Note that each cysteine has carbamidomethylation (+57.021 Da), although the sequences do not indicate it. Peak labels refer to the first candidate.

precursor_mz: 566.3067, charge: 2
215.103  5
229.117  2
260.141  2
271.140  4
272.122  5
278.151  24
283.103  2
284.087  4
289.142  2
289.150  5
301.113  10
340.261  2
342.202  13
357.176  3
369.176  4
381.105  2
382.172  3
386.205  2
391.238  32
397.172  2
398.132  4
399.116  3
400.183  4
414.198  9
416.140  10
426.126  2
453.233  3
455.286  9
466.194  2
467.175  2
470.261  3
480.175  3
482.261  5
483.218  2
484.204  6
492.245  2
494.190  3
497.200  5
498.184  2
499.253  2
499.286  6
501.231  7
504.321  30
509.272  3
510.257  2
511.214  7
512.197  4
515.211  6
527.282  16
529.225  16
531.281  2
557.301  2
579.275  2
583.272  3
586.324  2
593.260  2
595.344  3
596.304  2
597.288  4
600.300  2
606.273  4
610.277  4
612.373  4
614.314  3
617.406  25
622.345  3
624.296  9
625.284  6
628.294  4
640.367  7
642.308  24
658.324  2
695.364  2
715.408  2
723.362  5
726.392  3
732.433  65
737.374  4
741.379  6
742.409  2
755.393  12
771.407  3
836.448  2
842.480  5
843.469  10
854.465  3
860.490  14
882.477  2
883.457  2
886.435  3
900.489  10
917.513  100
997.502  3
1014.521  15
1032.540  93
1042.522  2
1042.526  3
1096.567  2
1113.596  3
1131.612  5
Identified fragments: 917.513 y8 | 1032.540 y9 | 732.433 y6 | 391.238 y3 | 504.321 y4 | 617.406 y5 | 278.151 y2 | 1014.521 y9-18 | 860.490 y7 | 342.202 internal DLL | 301.113 internal DGQ | 416.140 internal DGQD | 900.489 y8-17 | 843.469 y7-17 | 455.286 internal DLLI | 414.198 internal GQDL | 741.379 b7 | 515.211 b5 | 1131.612 prec | 842.480 y7-18 | 215.103 b2 | 497.200 b5-18 | 723.362 b7-18 | 272.122 b3 | 628.294 b6 | 400.183 b4 | 470.261 internal QDLL | 357.176 internal QDL | 382.172 b4-18 | 854.465 b8 | 340.261 internal LLI | 260.141 y2-18 | 498.184 b5-17 | 229.117 internal DL | 600.300 a6 | 836.448 b8-18 | 715.408 y6-17 | 557.301 prec-18^2
Call: VDGQDLLIMK
Posterior probability: 99%
Precursor error: -1.5 ppm; Cleavages seen: 8 of 9; From protein: Co-chaperonin GroES (groES, B8H164); Location: 77-86; Organism: Caulobacter vibrioides; Precursor neutral mass: 1130.599 Da

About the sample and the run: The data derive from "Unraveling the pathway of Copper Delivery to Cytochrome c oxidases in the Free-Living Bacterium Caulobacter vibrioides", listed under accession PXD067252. In terms of species, the sample is from Caulobacter vibrioides NA1000. Recorded for this sample: strain: NA1000; material: whole cells. The sample was digested using trypsin. Note that the instrument was timsTOF Pro.